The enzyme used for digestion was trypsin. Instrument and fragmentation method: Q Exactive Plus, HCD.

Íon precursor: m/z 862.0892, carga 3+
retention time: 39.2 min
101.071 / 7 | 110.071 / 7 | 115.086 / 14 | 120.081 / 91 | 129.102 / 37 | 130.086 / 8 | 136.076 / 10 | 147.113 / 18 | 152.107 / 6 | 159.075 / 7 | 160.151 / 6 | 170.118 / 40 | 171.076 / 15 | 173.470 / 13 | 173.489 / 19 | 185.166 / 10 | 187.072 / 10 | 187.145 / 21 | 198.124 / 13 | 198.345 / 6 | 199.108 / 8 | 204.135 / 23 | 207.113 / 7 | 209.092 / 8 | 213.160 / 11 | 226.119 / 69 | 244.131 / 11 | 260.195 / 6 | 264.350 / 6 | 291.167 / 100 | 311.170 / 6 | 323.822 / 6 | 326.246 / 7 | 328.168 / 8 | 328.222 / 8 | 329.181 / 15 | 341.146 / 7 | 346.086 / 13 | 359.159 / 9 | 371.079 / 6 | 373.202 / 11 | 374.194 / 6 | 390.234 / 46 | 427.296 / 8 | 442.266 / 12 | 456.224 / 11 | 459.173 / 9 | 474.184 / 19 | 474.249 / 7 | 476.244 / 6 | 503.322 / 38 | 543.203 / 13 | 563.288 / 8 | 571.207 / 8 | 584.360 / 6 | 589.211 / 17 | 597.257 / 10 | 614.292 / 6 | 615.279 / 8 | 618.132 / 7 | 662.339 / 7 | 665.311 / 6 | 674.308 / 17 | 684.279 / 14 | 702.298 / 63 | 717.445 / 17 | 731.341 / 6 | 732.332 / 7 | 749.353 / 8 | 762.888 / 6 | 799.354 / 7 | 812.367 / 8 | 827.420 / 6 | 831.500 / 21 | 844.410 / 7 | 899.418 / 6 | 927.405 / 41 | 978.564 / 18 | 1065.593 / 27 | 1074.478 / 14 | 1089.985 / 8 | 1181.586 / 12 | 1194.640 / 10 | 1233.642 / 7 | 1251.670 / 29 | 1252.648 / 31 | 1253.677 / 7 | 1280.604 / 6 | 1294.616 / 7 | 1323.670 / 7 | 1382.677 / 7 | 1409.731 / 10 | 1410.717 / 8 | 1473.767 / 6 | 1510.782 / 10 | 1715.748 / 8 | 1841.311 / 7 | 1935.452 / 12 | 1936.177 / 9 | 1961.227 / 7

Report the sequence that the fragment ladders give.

The neutral mass of the precursor (m/z 862.0892, 3+) is 2583.246 Da.

y ions: C-terminus first, starting mass water plus a proton (19.018):
y1 147.113: +128.095 = K
y2 204.135: +57.022 = G
y3 291.167: +87.032 = S
y4 390.234: +99.067 = V
y5 503.322: +113.088 = L/I
y? 717.445: +214.123 = a gap, perhaps L/I + T
y? 831.500: +114.055 = N
y? 978.564: +147.064 = F
y? 1065.593: +87.029 = S
y? 1194.640: +129.047 = E
y? 1251.670: +57.030 = G
y? 1409.731: +158.061 = a gap, perhaps A + S, or G + T
y? 1510.782: +101.051 = T
End of the y ladder to MH+: 1073.47 = unidentified residues

Starting from a proton (1.007), the b series reads from the N-terminus:
b2 244.131: +243.124 = a gap, perhaps D + K, or R + S
b3 359.159: +115.028 = D
b4 474.184: +115.025 = D
b5 589.211: +115.027 = D
b6 702.298: +113.087 = L/I
b7 799.354: +97.056 = P
b8 927.405: +128.051 = Q
b9 1074.478: +147.073 = F

These singly charged ions give only part of the sequence: <gap 243.124>DDDLPQFT<gap 158.061>GESFN<gap 214.123>LVSGK. L = Leu or Ile.

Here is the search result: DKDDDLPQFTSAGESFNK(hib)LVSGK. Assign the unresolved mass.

DK accounts for the 243.124 gap (calc. 243.122).
SA accounts for the 158.061 gap (calc. 158.069).
K(hib) accounts for the 214.123 gap (calc. 214.132).
Calculated mass 2583.234 Da; observed 2583.246 Da.

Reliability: 0.90
Peaks accounted for: 101.071 [Q immonium]; 120.081 [F immonium]; 129.102 [y1-H2O]; 130.086 [y1-NH3]; 147.113 [y1]; 159.075 [int SA]; 171.076 [b3-H2O^2+]; 185.166 [int LV-CO]; 187.072 [int GE]; 204.135 [y2]; 213.160 [int LV]; 226.119 [b2-H2O]; 244.131 [b2]; 291.167 [y3]; 328.222 [int K(hib)L]; 329.181 [int NK(hib)]; 341.146 [b3-H2O]; 346.086 [int DDD]; 359.159 [b3]; 390.234 [y4]; 427.296 [int K(hib)LV]; 442.266 [int NK(hib)L]; 459.173 [int DDDL]; 474.184 [b4]; 503.322 [y5]; 563.288 [int SFNK(hib)]; 571.207 [b5-H2O]; 589.211 [b5]; 684.279 [b6-H2O]; 702.298 [b6]; 717.445 [y6]; 799.354 [b7]; 831.500 [y7]; 899.418 [a8]; 927.405 [b8]; 978.564 [y8]; 1065.593 [y9]; 1074.478 [b9]; 1194.640 [y10]; 1233.642 [y11-H2O]; 1251.670 [y11]; 1409.731 [y13]; 1510.782 [y14]